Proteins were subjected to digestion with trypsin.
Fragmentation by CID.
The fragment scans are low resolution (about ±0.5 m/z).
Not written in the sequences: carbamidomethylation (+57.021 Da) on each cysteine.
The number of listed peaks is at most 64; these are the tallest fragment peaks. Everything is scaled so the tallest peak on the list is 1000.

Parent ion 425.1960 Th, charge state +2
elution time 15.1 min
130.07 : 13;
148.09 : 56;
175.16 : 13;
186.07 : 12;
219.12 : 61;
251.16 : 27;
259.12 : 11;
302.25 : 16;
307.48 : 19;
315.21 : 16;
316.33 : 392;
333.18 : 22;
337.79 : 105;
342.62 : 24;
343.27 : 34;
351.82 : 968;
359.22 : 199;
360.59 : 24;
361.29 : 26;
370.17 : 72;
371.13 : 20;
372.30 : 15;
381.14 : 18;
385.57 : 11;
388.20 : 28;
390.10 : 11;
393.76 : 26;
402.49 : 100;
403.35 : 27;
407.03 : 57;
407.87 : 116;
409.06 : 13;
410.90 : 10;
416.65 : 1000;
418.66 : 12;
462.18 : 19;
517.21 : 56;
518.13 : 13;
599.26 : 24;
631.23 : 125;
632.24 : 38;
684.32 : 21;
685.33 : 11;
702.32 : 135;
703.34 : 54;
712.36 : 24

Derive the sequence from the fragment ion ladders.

Precursor neutral mass is 848.377 Da (m/z 425.1960, charge state 2+).

y ions, from the C-terminus, starting at water plus a proton (19.018):
y1 148.09: +129.07 = E
y2 219.12: +71.03 = A
y3 333.18: +114.06 = N
y5 599.26: +266.08 = a gap (could be E + H, in either order)
y6 712.36: +113.10 = L/I
Going from the last y ion to the whole peptide (MH+): 137.02 = H

For the b series, read from the N-terminus and start from a proton (1.007):
b2 251.16: +250.15 = a gap (could be H + L/I, or S + Y, in either order)
b3 388.20: +137.04 = H
b4 517.21: +129.01 = E
b5 631.23: +114.02 = N
b6 702.32: +71.09 = A
End of the b ladder to MH+ - H2O: 129.05 = E

The matching peptide is HIHENAE; 848.378 Da is its calculated mass. The ladders do not distinguish L from I.

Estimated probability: 0.99
Peak annotations:
148.09,y1
219.12,y2
251.16,b2
316.33,b5^2
333.18,y3
351.82,b6^2
370.17,b3-18
371.13,b3-18 iso1
388.20,b3
517.21,b4
518.13,b4 iso1
599.26,y5
631.23,b5
632.24,b5 iso1
684.32,b6-18
702.32,b6
703.34,b6 iso1
712.36,y6